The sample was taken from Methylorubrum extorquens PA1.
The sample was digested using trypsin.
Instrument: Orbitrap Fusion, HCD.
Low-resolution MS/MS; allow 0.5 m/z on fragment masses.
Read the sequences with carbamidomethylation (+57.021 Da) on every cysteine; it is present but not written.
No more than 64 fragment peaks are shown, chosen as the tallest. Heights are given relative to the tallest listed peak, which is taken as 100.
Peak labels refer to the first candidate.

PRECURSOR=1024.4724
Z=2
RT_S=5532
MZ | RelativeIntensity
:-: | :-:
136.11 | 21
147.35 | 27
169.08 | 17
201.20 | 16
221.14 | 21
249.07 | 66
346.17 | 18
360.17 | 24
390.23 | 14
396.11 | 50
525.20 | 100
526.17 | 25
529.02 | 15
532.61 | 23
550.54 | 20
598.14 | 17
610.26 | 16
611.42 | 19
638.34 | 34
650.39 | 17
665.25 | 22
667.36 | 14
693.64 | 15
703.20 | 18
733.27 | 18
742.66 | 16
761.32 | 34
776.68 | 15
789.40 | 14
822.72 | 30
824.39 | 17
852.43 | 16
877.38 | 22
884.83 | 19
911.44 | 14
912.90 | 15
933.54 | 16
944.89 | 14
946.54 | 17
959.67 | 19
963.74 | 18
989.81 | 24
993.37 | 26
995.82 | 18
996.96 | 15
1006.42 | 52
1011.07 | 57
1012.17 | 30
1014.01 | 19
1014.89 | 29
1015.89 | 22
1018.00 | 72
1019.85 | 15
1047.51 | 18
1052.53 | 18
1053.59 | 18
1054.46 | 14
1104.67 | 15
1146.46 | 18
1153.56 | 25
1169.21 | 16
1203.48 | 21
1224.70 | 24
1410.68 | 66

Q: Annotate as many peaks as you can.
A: 360.17 y_4, 1052.53 y_10, 1153.56 y_11 +T, 1224.70 y_12 +A, 1410.68 y_14 +GE, 249.07 b_2 +(pyro)-QH, 396.11 b_3 +F, 525.20 b_4 +E, 638.34 b_5 +L, 824.39 b_7 +GE, 201.20 y_2-NH3, 877.38 b_8-H2O, 221.14 a_2, 610.26 a_5, 667.36 a_6, 526.17 b_4 iso1

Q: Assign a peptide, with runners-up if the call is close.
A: (pyro)-QHFELGEATGLMDFEAAAK [99%]